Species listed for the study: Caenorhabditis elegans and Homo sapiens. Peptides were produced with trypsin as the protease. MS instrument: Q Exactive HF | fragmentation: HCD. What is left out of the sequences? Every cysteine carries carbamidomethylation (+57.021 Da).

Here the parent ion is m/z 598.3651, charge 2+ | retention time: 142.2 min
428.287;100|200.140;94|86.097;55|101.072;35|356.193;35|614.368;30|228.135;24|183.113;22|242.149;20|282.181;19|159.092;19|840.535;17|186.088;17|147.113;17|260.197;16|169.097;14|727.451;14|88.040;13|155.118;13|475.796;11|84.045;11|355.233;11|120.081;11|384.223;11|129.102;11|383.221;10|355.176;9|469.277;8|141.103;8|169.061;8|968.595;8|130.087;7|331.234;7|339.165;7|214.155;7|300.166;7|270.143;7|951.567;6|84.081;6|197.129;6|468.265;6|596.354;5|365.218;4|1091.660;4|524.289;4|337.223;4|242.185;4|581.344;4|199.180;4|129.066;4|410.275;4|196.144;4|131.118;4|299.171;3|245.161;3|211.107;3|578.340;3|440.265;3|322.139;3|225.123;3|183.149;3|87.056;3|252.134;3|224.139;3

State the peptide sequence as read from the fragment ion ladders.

Precursor neutral mass is 1194.716 Da (m/z 598.3651, charge state 2+).

Reading the y ions from the C-terminus, with water plus a proton (19.018) as the start:
y1 147.113: +128.095 = K
y2 260.197: +113.084 = L/I
y3 331.234: +71.037 = A
y4 428.287: +97.053 = P
y5 614.368: +186.081 = W
y6 727.451: +113.083 = L/I
y7 840.535: +113.084 = L/I
y8 968.595: +128.060 = Q
The last y ion falls 227.13 short of MH+, which corresponds to a gap that fits A + R, or L/I + N, or Q + V (order open)

b ions read from the N-terminal end; the starting point is a proton (1.007):
b2 228.135: +227.128 = a gap that fits A + R, or L/I + N, or Q + V (order open)
b3 356.193: +128.058 = Q
b4 469.277: +113.084 = L/I

What the steps support is (227.128 Da)QLLWPALK; they leave the rest open. L stands for leucine or isoleucine, which have the same mass.

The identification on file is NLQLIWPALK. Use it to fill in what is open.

The gap of 227.128 is NL, calculated 227.127.
Total: 1194.712 Da calculated, 1194.716 Da from the precursor.

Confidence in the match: high
Fragment ions:
84.045 imm. Q-NH3
84.081 imm. K-NH3
86.097 imm. L/I
87.056 a1
101.072 imm. Q
129.102 y1-H2O
130.087 y1-NH3
141.103 internal PA-CO
147.113 y1
159.092 imm. W
169.097 internal PA
200.140 a2
211.107 b2-NH3
214.155 internal LQ-CO
228.135 b2
242.149 internal LQ
242.185 y2-H2O
260.197 y2
282.181 internal PAL
299.171 y5-NH3 2+
331.234 y3
339.165 b3-NH3
355.176 internal WPA
355.233 internal LQL
356.193 b3
410.275 y4-H2O
428.287 y4
469.277 b4
614.368 y5
727.451 y6
840.535 y7
951.567 y8-NH3
968.595 y8